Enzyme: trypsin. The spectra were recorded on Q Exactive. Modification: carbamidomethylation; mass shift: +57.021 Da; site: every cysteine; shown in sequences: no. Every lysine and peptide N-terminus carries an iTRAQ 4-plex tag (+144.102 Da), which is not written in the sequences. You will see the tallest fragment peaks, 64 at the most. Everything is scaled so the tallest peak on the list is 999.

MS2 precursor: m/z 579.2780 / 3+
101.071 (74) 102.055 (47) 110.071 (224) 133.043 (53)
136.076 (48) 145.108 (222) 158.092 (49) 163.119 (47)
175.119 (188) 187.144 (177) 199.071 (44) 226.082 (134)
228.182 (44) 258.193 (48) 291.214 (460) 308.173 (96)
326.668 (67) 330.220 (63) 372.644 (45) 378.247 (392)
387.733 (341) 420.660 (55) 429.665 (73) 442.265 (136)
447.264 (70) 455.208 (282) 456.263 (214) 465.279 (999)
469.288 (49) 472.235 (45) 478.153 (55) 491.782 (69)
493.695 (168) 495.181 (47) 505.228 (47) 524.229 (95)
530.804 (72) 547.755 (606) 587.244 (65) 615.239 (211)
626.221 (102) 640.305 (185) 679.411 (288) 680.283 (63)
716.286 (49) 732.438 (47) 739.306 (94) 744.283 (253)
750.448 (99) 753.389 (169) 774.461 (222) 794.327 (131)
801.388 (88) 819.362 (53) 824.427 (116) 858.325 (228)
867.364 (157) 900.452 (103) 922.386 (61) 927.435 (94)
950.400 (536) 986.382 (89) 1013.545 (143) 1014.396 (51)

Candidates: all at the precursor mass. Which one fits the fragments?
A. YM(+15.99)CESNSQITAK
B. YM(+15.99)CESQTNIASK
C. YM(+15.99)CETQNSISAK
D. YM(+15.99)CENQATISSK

D, i.e. YM(+15.99)CENQATISSK. b and y ions with a match: 5 for A, 6 for B, 5 for C and 11 for D.

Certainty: 99%
Peak labels: imm Q at 101.071 | imm E at 102.055 | imm C(cam) at 133.043 | imm Y at 136.076 | whole tag at 145.108 | y1 at 291.214 | b1 at 308.173 | y2 at 378.247 | y3-H2O at 447.264 | b2 at 455.208 | y3 at 465.279 | a3 at 587.244 | b3 at 615.239 | y5 at 679.411 | b4-CH4SO at 680.283 | a4 at 716.286 | y6-H2O at 732.438 | b4 at 744.283 | y6 at 750.448 | b5-CH4SO at 794.327 | b5 at 858.325 | b6-CH4SO at 922.386 | b6 at 986.382